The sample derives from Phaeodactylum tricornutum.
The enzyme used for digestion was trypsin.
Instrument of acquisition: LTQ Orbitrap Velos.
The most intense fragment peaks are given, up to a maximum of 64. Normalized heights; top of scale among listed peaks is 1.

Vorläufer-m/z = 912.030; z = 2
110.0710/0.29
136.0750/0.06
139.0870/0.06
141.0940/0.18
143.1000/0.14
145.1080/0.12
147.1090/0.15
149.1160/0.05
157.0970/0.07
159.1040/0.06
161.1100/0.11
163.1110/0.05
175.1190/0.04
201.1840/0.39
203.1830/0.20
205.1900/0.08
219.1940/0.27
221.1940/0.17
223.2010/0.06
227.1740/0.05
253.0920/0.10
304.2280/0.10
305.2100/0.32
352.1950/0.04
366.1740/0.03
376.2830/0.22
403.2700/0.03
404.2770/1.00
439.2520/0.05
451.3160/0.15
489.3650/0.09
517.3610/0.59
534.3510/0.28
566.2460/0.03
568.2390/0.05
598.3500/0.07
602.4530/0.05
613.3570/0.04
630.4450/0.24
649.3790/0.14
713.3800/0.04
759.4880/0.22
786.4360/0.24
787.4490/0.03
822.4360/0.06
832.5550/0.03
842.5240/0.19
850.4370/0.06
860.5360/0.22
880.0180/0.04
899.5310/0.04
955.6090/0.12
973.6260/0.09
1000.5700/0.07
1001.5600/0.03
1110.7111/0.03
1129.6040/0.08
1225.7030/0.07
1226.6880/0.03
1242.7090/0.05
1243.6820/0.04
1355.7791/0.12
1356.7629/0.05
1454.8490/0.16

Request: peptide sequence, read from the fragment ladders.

The uncharged mass of the precursor at m/z 912.030 (2+) is 1822.045 Da.

Beginning at water plus a proton (19.018), read the y ions from the C-terminus:
y1 451.3160: +432.2982 = K(+304.21)
y2 598.3500: +147.0340 = M(+15.99)
y3 713.3800: +115.0300 = D
y4 850.4370: +137.0570 = H
Final y -> MH+: 972.62 = residues left unassigned

With a proton (1.007) as the starting point, the b ladder from the N-terminus reads:
b1 404.2770: +403.2697 = V with the terminal +304.21
b2 517.3610: +113.0840 = L/I
b3 630.4450: +113.0840 = L/I
b4 759.4880: +129.0430 = E
b5 860.5360: +101.0480 = T
b6 973.6260: +113.0900 = L/I
b8 1225.7030: +252.0770 = perhaps D + H (order unknown)
Step from the final b ion to the whole peptide (MH+ - H2O): 579.34 = perhaps K(+304.21) + M(+15.99) (order unknown)

The match is the peptide (+304.21)-VLIETIHDM(+15.99)K(+304.21). Its calculated mass is 1822.048 Da. Note that the steps do not separate L from I.

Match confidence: secure, 99%
Peak annotations: 110.0710 -> imm. H, 227.1740 -> int. LI, 253.0920 -> int. HD, 305.2100 -> cleaved tag, 352.1950 -> int. TIH, 366.1740 -> int. IHD, 376.2830 -> a1, 404.2770 -> b1, 451.3160 -> y1, 489.3650 -> a2, 517.3610 -> b2, 534.3510 -> y2-CH4SO, 598.3500 -> y2, 602.4530 -> a3, 613.3570 -> b8++, 630.4450 -> b3, 649.3790 -> y3-CH4SO, 713.3800 -> y3, 759.4880 -> b4, 786.4360 -> y4-CH4SO, 842.5240 -> b5-H2O, 850.4370 -> y4, 860.5360 -> b5, 955.6090 -> b6-H2O, 973.6260 -> b6, 1000.5700 -> y6-CH4SO, 1129.6040 -> y7-CH4SO, 1225.7030 -> b8, 1355.7791 -> y9-CH4SO